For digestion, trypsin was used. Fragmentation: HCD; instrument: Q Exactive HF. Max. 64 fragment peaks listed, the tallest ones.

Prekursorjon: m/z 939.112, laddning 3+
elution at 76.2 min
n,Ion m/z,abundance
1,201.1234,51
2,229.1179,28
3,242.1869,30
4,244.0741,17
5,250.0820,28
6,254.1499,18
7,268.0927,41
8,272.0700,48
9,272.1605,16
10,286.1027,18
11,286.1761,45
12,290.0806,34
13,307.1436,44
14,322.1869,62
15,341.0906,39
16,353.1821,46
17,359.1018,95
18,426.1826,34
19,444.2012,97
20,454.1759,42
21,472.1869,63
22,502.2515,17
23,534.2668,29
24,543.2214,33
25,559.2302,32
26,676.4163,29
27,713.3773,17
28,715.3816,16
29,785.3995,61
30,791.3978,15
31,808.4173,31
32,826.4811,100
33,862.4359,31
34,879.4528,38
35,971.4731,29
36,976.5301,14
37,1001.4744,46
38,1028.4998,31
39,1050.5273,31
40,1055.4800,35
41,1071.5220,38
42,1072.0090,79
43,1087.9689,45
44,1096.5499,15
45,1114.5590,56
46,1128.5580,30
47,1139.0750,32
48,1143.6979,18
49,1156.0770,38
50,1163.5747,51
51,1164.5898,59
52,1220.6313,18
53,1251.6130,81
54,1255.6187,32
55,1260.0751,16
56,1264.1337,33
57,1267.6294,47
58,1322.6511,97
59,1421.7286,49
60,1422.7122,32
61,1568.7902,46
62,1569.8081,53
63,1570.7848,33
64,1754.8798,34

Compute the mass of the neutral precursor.
2814.314 Da, i.e. (m/z − 1.00728) × 3.

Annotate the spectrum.
307.14 is y2 | 444.20 is y3 | 559.23 is y4 | 785.40 is y6 | 1001.47 is y8 | 1114.56 is y9 | 1251.61 is y10 | 1322.65 is y11 | 1421.73 is y12 | 1568.79 is y13 | 1754.88 is y14 | 1071.52 is y17^2 | 1163.57 is y19^2 | 290.08 is b2 | 1096.55 is y9-18 | 272.07 is b2-18 | 359.10 is b3-18 | 472.19 is b4-18 | 543.22 is b5-18 | 254.15 is int. SIA-18 | 272.16 is int. SIA | 322.19 is int. AHL

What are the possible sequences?
EC[Carbamidomethyl]SIALSNWWFVAHLTDLLDHC[Carbamidomethyl]K
P(correct): 0.90